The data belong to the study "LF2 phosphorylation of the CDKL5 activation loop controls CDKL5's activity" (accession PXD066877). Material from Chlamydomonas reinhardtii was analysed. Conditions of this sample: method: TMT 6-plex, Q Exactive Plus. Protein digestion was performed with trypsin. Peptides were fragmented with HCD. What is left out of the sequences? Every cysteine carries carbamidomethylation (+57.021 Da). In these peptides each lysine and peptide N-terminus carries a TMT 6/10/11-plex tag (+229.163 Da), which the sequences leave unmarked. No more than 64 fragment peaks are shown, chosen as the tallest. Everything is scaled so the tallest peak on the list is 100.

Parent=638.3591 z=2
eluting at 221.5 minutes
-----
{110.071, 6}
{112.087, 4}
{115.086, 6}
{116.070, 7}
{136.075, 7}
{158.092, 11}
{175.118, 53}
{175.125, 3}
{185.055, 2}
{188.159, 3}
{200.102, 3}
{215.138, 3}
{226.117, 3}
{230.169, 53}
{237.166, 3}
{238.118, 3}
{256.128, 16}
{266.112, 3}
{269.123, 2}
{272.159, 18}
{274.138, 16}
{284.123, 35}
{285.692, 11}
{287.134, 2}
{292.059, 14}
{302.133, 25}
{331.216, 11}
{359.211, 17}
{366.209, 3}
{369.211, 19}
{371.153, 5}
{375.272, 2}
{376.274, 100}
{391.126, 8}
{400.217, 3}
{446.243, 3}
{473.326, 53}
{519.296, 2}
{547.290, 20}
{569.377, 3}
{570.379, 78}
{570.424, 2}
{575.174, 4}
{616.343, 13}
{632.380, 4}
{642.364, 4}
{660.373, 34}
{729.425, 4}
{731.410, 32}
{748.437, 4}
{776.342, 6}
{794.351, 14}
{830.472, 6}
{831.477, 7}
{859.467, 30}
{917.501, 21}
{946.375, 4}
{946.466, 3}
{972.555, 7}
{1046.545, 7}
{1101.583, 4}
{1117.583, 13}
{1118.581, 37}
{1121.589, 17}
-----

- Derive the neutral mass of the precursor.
  It comes to 1274.704 Da, via (m/z − 1.00728) × 2.

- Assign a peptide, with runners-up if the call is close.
  ESTLAQLER
ID confidence: 0.99

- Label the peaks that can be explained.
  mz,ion
175.118,y1
616.343,y5
729.425,y6
830.472,y7
917.501,y8
359.211,b1
446.243,b2
547.290,b3
660.373,b4
731.410,b5
859.467,b6
972.555,b7
158.092,y1-NH3
287.134,y2-NH3
400.217,y3-NH3
642.364,b4-H2O
331.216,a1
519.296,a3
632.380,a4
831.477,a6
112.087,immonium R-NH3
230.169,tag ion

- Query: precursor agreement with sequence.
  Error +0.3 ppm vs. calculated m/z 638.3589.

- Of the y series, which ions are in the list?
  y1, y5, y6, y7 and y8.

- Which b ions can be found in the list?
  b1, b2, b3, b4, b5, b6 and b7.